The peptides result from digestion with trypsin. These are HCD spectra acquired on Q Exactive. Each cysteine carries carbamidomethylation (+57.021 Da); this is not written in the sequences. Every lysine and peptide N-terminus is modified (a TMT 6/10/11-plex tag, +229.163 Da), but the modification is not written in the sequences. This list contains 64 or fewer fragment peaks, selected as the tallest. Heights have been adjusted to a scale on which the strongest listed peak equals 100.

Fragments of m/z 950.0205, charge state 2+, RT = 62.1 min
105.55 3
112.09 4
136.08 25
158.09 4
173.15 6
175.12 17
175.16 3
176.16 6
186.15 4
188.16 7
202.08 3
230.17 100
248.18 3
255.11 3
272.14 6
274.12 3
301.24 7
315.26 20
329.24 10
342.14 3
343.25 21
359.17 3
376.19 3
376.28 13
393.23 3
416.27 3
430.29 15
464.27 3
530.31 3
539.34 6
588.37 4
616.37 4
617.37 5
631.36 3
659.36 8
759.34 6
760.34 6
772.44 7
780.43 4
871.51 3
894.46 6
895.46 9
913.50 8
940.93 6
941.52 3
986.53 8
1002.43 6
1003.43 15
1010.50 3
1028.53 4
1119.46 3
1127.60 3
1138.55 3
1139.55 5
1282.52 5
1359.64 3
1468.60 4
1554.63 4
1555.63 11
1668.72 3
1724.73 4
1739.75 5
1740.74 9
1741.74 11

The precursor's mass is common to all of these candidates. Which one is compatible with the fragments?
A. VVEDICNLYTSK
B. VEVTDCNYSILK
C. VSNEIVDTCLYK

Candidate C. Compare the matched b and y ions: 2 for A, 2 for B and 12 for C.

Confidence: 99%
Annotated peaks:
intact tag 230.17
Y immonium 136.08
y_1 376.28
b_1 329.24
b_4 659.36
b_7 986.53
y_5 913.50
b_5 772.44
a_1 301.24
y_2 539.34
y_6 1028.53
b_6 871.51
a_4 631.36
b_2 416.27
b_3 530.31
y_7 1127.60